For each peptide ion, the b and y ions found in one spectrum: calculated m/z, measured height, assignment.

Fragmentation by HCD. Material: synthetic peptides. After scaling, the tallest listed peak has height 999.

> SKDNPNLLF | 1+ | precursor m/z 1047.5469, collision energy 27
331.161 23 b3+
445.204 144 b4+
542.257 67 b5+
603.350 387 y5+
656.300 153 b6+
717.393 35 y6+
769.384 589 b7+
882.468 999 b8+
960.515 25 y8+

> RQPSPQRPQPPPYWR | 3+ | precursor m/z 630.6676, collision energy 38
175.119 999 y1+
285.167 254 b2+
359.687 111 y5++
408.214 216 y6++
425.736 195 b7++
469.252 339 b4+
538.291 604 b9++
566.305 107 b5+
621.314 162 y4+
694.363 128 b6+
711.375 266 y11++
718.367 285 y5+
765.402 427 b13++
803.418 863 y13++
815.420 850 y6+
858.442 251 b14++
867.447 244 y14++
947.517 587 b8+
1040.531 611 y8+

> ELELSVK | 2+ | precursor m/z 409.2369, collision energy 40
147.113 999 y1+
223.652 5 y4++
243.134 237 b2+
246.181 406 y2+
333.213 700 y3+
372.177 5 b3+
446.297 247 y4+
575.340 182 y5+
688.424 12 y6+